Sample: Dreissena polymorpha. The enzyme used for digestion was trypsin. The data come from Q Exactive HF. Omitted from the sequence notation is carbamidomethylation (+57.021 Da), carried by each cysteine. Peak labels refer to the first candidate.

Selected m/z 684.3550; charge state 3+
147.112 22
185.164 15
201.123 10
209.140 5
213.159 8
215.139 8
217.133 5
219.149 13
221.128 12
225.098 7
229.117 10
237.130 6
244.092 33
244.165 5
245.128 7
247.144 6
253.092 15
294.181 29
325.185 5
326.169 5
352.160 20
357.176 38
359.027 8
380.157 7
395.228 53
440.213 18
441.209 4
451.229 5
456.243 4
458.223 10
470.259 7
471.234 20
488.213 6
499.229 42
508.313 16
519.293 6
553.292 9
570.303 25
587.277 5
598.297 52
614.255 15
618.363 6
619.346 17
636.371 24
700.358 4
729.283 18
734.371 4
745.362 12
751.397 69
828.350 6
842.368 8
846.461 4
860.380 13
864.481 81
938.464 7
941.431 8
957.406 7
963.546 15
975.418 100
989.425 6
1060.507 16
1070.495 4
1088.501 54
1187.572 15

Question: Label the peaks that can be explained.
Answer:
- 147.112: y1+
- 185.164: int. LV-CO
- 201.123: int. DL-CO
- 213.159: int. LV
- 215.139: int. IT
- 219.149: a2+
- 225.098: int. DH-CO
- 229.117: int. DL
- 244.092: int. DQ
- 247.144: b2+
- 253.092: int. DH
- 294.181: y2+
- 352.160: int. VDH
- 357.176: int. IDQ
- 395.228: y3+
- 451.229: int. VDHV
- 456.243: int. VIDQ
- 458.223: int. DQIT
- 470.259: int. IDQI
- 471.234: a4+
- 488.213: b8++
- 499.229: b4+
- 508.313: y4+
- 570.303: a5+
- 598.297: b5+
- 618.363: y5-H2O+
- 619.346: y5-NH3+
- 636.371: y5+
- 734.371: y6-NH3+
- 745.362: b6+
- 751.397: y6+
- 864.481: y7+
- 957.406: b8-H2O+
- 963.546: y8+
- 975.418: b8+
- 1060.507: a9+
- 1070.495: b9-H2O+
- 1088.501: b9+
- 1187.572: b10+

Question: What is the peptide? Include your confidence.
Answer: FVDHVFDDLVIDQITFK
Match confidence: confident

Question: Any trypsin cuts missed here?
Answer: Missed sites: 0.

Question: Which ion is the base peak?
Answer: The peak at m/z 975.418 belongs to b8+, i.e. the first 8 residues (FVDHVFDD), charge 1+.